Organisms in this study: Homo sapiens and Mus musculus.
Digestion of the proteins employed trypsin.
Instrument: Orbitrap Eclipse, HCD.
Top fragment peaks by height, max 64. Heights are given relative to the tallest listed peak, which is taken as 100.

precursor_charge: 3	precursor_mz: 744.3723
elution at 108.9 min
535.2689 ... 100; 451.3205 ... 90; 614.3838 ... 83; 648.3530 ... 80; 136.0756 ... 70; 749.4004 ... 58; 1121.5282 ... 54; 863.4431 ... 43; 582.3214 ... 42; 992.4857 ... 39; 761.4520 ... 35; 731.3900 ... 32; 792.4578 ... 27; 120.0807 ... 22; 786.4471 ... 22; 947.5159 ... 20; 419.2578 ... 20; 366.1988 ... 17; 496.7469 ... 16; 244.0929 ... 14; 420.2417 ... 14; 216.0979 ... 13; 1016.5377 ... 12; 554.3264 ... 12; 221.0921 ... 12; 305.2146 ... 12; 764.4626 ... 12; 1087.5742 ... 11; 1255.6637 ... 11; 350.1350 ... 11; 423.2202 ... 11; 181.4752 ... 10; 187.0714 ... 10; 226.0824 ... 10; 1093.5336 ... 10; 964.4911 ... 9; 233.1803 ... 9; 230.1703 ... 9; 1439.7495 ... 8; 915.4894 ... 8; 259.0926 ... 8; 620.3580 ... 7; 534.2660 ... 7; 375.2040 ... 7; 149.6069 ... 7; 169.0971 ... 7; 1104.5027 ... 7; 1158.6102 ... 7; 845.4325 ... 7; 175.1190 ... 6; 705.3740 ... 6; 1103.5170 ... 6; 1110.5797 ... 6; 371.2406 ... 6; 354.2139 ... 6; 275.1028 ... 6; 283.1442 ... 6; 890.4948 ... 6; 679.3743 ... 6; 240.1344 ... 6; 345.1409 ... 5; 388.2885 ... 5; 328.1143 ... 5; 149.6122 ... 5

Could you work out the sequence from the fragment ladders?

A precursor at m/z 744.3723 with charge 3+ means a neutral mass of 2230.095 Da.

Series: y; read from: C-terminus; start: water plus a proton (19.018):
y1 451.3205: +432.3027 = K(+304.21)
y2 614.3838: +163.0633 = Y
y3 761.4520: +147.0682 = F
y4 890.4948: +129.0428 = E
y5 947.5159: +57.0211 = G
y6 1110.5797: +163.0638 = Y
Last y ion to MH+: 1120.52 = unidentified residues

The b ladder begins at 1.007 (a proton) and is read from the N-terminus:
b1 420.2417: +419.2344 = D with the terminal +304.21
b2 535.2689: +115.0272 = D
b3 648.3530: +113.0841 = L/I
b4 749.4004: +101.0474 = T
b5 863.4431: +114.0427 = N
b6 992.4857: +129.0426 = E
b7 1121.5282: +129.0425 = E

The peptide comes out as [TMTpro]-DDITNEEYGEFYK[TMTpro], calculated mass 2230.093 Da. Note that the steps do not separate L from I.

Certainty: 99%
Assignments: 535.2689 b2; 451.3205 y1; 614.3838 y2; 648.3530 b3; 136.0756 imm Y; 749.4004 b4; 1121.5282 b7; 863.4431 b5; 992.4857 b6; 761.4520 y3; 731.3900 b4-H2O; 120.0807 imm F; 947.5159 y5; 244.0929 NE internal; 420.2417 b1; 216.0979 TN internal; 221.0921 YG internal; 305.2146 intact tag; 350.1350 EYG internal; 187.0714 GE internal; 226.0824 NE-H2O internal; 1093.5336 a7; 964.4911 a6; 259.0926 EE internal; 620.3580 a3; 1104.5027 b7-NH3; 845.4325 b5-H2O; 1103.5170 b7-H2O; 1110.5797 y6; 890.4948 y4; 345.1409 TNE internal